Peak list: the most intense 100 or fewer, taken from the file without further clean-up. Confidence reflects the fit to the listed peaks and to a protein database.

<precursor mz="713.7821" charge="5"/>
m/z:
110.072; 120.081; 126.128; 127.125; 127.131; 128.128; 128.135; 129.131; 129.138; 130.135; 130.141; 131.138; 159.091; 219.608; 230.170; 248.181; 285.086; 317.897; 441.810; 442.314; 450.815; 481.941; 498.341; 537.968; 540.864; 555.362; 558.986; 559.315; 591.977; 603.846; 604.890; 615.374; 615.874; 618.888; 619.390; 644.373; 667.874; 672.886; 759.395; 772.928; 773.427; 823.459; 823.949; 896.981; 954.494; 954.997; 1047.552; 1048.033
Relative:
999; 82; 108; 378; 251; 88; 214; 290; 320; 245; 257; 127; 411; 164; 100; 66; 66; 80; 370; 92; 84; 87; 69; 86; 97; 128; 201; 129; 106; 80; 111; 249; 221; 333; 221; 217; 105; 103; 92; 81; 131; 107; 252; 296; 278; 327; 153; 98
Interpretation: (tmt)-LK(tmt)IS(ph)PEQHWDFTAEDLK(tmt)DLGEIGR
Est. probability: 0.99
Modified residues: a TMT 6/10/11-plex tag on the N-terminus, a TMT 6/10/11-plex tag on K2, phosphorylation on S4 and a TMT 6/10/11-plex tag on K17; Calculated monoisotopic mass: 3563.8634 Da; Precursor error: +3.0 ppm; Bonds covered: 11 of 23; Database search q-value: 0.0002; Protein's organism: Mus musculus; Precursor neutral mass: 3563.874 Da
Peak annotations:
110.072 Imm-H
120.081 Imm-F
126.128 reporter ion
127.125 reporter ion
127.131 reporter ion
128.128 reporter ion
128.135 reporter ion
129.131 reporter ion
129.138 reporter ion
130.135 reporter ion
130.141 reporter ion
131.138 reporter ion
159.091 Imm-W
230.170 whole tag
441.810 b4-H3PO4²⁺
442.314 b4-H3PO4²⁺ M+1
603.846 b6²⁺
615.374 y9²⁺
615.874 y9²⁺ M+1
618.888 b7-H3PO4²⁺
619.390 b7-H3PO4²⁺ M+1
644.373 y6
667.874 b7²⁺
672.886 y10²⁺
759.395 y7
772.928 y12²⁺
773.427 y12²⁺ M+1
823.459 y13²⁺
896.981 y14²⁺
954.494 y15²⁺
954.997 y15²⁺ M+1
1047.552 y16²⁺

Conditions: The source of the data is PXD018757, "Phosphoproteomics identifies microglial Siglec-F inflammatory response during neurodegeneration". Source organism: Mus musculus. Experimental condition: method: TMT labelled, phosphopeptide enrichment, LC-MS/MS. The protease here was trypsin. How were the ions fragmented? By HCD.